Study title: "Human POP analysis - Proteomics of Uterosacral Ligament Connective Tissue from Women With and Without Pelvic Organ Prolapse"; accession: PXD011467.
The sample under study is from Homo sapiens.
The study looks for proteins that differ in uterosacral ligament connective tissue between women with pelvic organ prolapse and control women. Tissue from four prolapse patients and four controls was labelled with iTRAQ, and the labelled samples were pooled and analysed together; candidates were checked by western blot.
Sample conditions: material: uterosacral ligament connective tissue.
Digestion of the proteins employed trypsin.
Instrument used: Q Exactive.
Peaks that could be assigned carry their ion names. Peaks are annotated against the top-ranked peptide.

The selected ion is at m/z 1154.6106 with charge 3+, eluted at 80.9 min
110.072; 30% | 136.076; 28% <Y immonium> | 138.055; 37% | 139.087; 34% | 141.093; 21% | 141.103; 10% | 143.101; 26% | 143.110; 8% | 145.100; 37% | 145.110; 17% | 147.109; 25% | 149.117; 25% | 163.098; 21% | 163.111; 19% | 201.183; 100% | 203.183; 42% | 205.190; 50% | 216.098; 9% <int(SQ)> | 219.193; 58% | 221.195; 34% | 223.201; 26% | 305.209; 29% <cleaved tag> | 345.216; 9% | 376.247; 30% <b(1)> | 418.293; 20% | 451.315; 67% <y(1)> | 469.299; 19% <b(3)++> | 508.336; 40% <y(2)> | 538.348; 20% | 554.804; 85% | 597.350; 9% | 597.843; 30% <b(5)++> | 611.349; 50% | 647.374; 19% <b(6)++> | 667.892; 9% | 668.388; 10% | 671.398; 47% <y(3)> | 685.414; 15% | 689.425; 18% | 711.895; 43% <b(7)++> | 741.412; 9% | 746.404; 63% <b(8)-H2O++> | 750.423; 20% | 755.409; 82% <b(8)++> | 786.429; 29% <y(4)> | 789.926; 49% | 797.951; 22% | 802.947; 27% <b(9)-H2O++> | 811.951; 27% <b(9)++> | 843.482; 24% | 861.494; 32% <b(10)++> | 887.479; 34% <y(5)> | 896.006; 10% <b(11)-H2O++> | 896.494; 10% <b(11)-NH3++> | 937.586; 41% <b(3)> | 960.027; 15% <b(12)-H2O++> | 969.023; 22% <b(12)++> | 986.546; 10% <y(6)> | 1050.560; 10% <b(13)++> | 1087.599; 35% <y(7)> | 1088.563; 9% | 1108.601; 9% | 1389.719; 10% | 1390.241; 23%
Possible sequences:
1. [iTRAQ8plex]-AK[iTRAQ8plex]EPC[Carbamidomethyl]VESLVSQYFQTVTDYGK[iTRAQ8plex] 99%
Calculated mass: 3460.8316 Da | Share of listed intensity explained: 44% | Bond coverage: 17 of 21 | Species: Homo sapiens | Neutral mass: 3460.810 Da